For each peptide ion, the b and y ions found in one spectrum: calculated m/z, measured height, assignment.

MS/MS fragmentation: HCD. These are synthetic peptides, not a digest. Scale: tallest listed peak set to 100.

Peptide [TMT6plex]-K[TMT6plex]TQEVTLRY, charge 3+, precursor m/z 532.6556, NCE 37
(182.081, 9) [y1]
(294.218, 9) [b1++]
(338.182, 4) [y2]
(344.742, 9) [b2++]
(408.771, 22) [b3++]
(451.266, 4) [y3]
(473.292, 100) [b4++]
(522.826, 57) [b5++]
(552.314, 13) [y4]
(573.350, 83) [b6++]
(629.892, 30) [b7++]
(651.382, 22) [y5]
(780.425, 13) [y6]
(908.484, 9) [y7]
(1009.531, 22) [y8]

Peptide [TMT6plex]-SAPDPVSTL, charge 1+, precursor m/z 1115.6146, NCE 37
(233.150, 1) [y2]
(317.202, 44) [b1]
(320.182, 2) [y3]
(388.239, 51) [b2]
(485.292, 3) [b3]
(516.303, 6) [y5]
(600.319, 100) [b4]
(697.372, 5) [b5]
(728.383, 2) [y7]
(796.440, 7) [b6]
(883.472, 2) [b7]

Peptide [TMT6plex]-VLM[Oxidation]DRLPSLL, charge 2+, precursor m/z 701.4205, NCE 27
(245.186, 12) [y2]
(329.239, 59) [b1]
(429.271, 42) [y4]
(430.747, 27) [b5++]
(442.323, 18) [b2]
(487.289, 44) [b6++]
(535.815, 5) [b7++]
(542.355, 8) [y5]
(579.331, 22) [b8++]
(589.358, 4) [b3]
(635.873, 100) [b9++]
(698.456, 61) [y6]
(704.385, 48) [b4]
(813.483, 4) [y7]
(960.518, 6) [y8]
(973.570, 5) [b6]
(1073.602, 20) [y9]

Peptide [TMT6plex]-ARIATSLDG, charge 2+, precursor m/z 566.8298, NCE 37
(191.066, 10) [y2]
(304.150, 2) [y3]
(321.218, 2) [b4++]
(371.742, 4) [b5++]
(415.258, 21) [b6++]
(457.308, 4) [b2]
(471.800, 11) [b7++]
(529.314, 100) [b8++]
(641.430, 2) [b4]
(742.477, 3) [b5]
(829.509, 13) [b6]
(832.452, 1) [y8]
(942.593, 3) [b7]

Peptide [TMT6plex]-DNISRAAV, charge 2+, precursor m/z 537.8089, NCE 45
(118.086, 22) [y1]
(189.123, 18) [y2]
(260.160, 2) [y3]
(345.197, 48) [b1]
(408.232, 41) [b5++]
(416.262, 5) [y4]
(443.751, 7) [b6++]
(459.240, 100) [b2]
(479.269, 8) [b7++]
(503.294, 9) [y5]
(572.324, 61) [b3]
(616.378, 7) [y6]
(659.356, 24) [b4]
(730.421, 44) [y7]

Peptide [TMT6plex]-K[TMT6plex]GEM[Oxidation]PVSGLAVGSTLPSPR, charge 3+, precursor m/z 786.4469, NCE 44
(175.119, 13) [y1]
(272.172, 20) [y2]
(294.218, 4) [b1++]
(322.728, 11) [b2++]
(359.204, 6) [y3]
(387.250, 100) [b3++]
(456.257, 34) [y4]
(457.259, 6) [y9++]
(460.767, 16) [b4++]
(509.294, 3) [b5++]
(558.828, 6) [b6++]
(569.341, 13) [y5]
(602.344, 3) [b7++]
(630.855, 9) [b8++]
(644.450, 8) [b2]
(670.388, 8) [y6]
(687.397, 3) [b9++]
(722.915, 2) [b10++]
(757.420, 7) [y7]
(773.492, 30) [b3]
(814.442, 31) [y8]
(913.510, 18) [y9]
(920.528, 2) [b4]
(984.547, 21) [y10]
(1097.631, 4) [y11]
(1154.653, 11) [y12]
(1241.685, 20) [y13]
(1340.753, 3) [y14]
(1437.806, 9) [y15]

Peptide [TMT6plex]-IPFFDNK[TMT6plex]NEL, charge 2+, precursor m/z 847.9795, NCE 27
(343.254, 100) [b1]
(676.856, 20) [y9++]
(846.488, 20) [y5]
(849.471, 20) [b5]
(1352.705, 40) [y9]

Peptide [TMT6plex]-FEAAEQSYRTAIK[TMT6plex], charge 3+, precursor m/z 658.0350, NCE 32
(376.276, 69) [y1]
(377.239, 22) [b1]
(489.360, 37) [y2]
(490.808, 8) [y6++]
(506.281, 31) [b2]
(534.324, 8) [y7++]
(560.397, 33) [y3]
(577.318, 20) [b3]
(598.353, 100) [y8++]
(648.355, 49) [b4]
(656.330, 39) [b9++]
(661.445, 60) [y4]
(662.875, 8) [y9++]
(698.393, 18) [y10++]
(706.854, 7) [b10++]
(733.912, 52) [y11++]
(742.373, 12) [b11++]
(777.398, 66) [b5]
(798.433, 51) [y12++]
(798.915, 57) [b12++]
(905.457, 19) [b6]
(992.489, 18) [b7]
(1155.552, 4) [b8]

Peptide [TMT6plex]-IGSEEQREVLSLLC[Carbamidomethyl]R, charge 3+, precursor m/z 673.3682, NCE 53
(175.119, 100) [y1]
(335.150, 21) [y2]
(343.254, 36) [b1]
(381.221, 1) [y6++]
(400.276, 34) [b2]
(448.234, 10) [y3]
(487.308, 32) [b3]
(515.280, 8) [b7++]
(561.318, 6) [y4]
(579.801, 11) [b8++]
(616.350, 32) [b4]
(629.335, 5) [b9++]
(637.356, 1) [y10++]
(648.350, 12) [y5]
(685.878, 2) [b10++]
(745.393, 16) [b5]
(761.434, 10) [y6]
(860.502, 5) [y7]
(873.452, 6) [b6]
(989.545, 4) [y8]
(1257.664, 1) [b9]

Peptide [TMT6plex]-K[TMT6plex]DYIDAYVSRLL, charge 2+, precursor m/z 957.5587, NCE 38
(245.186, 3) [y2]
(401.287, 2) [y3]
(488.319, 6) [y4]
(582.837, 24) [b6++]
(587.428, 13) [b1]
(664.369, 31) [b7++]
(702.455, 35) [b2]
(713.903, 19) [b8++]
(750.451, 3) [y6]
(757.419, 6) [b9++]
(821.488, 100) [y7]
(835.469, 24) [b10++]
(865.518, 8) [b3]
(892.011, 3) [b11++]
(936.515, 10) [y8]
(978.602, 6) [b4]
(1049.599, 4) [y9]
(1093.629, 52) [b5]
(1164.667, 6) [b6]
(1212.662, 27) [y10]
(1327.689, 17) [y11]
(1426.798, 4) [b8]

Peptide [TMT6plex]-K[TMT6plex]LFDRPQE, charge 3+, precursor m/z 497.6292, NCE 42
(148.060, 7) [y1]
(276.119, 8) [y2]
(294.218, 22) [b1++]
(350.760, 27) [b2++]
(373.172, 30) [y3]
(424.294, 26) [b3++]
(481.807, 100) [b4++]
(529.273, 39) [y4]
(559.858, 3) [b5++]
(587.428, 4) [b1]
(608.384, 11) [b6++]
(644.300, 7) [y5]
(791.368, 14) [y6]
(904.452, 16) [y7]
(962.608, 3) [b4]

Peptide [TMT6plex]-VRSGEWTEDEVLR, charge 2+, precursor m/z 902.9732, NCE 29
(175.119, 58) [y1]
(387.271, 26) [y3]
(485.340, 11) [b2]
(516.314, 100) [y4]
(631.341, 21) [y5]
(645.320, 21) [b9++]
(709.841, 21) [b10++]
(738.857, 5) [y12++]
(758.436, 21) [b5]
(759.375, 21) [b11++]
(815.917, 16) [b12++]
(1047.510, 16) [y8]
(1174.605, 11) [b8]
(1289.632, 42) [b9]
(1320.607, 5) [y11]
(1418.675, 5) [b10]